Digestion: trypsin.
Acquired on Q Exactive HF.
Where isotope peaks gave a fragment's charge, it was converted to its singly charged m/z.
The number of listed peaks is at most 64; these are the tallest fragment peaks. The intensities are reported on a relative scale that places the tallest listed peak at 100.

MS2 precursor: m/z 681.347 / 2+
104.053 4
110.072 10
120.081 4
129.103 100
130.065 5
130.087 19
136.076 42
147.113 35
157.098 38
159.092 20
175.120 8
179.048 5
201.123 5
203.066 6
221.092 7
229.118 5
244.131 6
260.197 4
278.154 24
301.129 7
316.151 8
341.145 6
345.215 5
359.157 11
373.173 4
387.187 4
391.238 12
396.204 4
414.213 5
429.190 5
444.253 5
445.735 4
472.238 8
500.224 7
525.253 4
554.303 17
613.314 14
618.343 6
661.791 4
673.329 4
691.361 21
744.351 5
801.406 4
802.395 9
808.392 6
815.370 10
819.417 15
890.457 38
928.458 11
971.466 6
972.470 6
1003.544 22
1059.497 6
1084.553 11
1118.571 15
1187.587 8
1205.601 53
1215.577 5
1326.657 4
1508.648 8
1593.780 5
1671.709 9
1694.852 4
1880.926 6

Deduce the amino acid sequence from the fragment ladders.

The precursor appears at m/z 681.347 with charge 2+; its neutral mass is 1360.679 Da.

y series, read from the C-terminus, starting from water plus a proton (19.018):
y1 147.113: +128.095 = K
y2 278.154: +131.041 = M
y3 391.238: +113.084 = L/I
y4 554.303: +163.065 = Y
y5 691.361: +137.058 = H
y6 819.417: +128.056 = Q
y7 890.457: +71.040 = A
y8 1003.544: +113.087 = L/I
y9 1118.571: +115.027 = D
y10 1205.601: +87.030 = S
MH+ minus the last y ion: 156.09 = a gap consistent with R, or G + V

b ladder as read from the N-terminus, with a proton (1.007) as the base:
b? 157.098: +156.091 = a gap consistent with R, or G + V
b? 244.131: +87.033 = S
b? 359.157: +115.026 = D
b? 472.238: +113.081 = L/I
b? 808.392: +336.154 = residues left unassigned
b? 971.466: +163.074 = Y
b? 1084.553: +113.087 = L/I
b? 1215.577: +131.024 = M
Mass difference, last b ion to MH+ minus H2O: 128.10 = K

From these steps alone: (156.091 Da)SDLAQHYLMK. I and L are not distinguished.

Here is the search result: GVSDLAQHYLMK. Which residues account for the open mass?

156.091 = GV (calculated 156.090)
Calculated mass 1360.681 Da; observed 1360.679 Da.

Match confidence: confident
Assignments: a2 129.103, y10 1205.601, Y immonium 136.076, b2 157.098, y7 890.457, y1 147.113, y2 278.154, y8 1003.544, y5 691.361, y1-NH3 130.087, y4 554.303, y9 1118.571, y6 819.417, y3 391.238, b4 359.157, b10 1084.553, H immonium 110.072, y6-NH3 802.395, internal-SDL 316.151, y10-H2O 1187.587, b5 472.238, internal-HY 301.129, internal-AQHY 500.224, b3 244.131, b9 isotope 972.470, internal-SD 203.066, b4-H2O 341.145, b8 808.392, b9 971.466, internal-QHY 429.190, internal-DL-CO 201.123, internal-HYL 414.213, b11 1215.577, internal-DL 229.118, y7^2+ 445.735, M immonium 104.053, internal-SDLA 387.187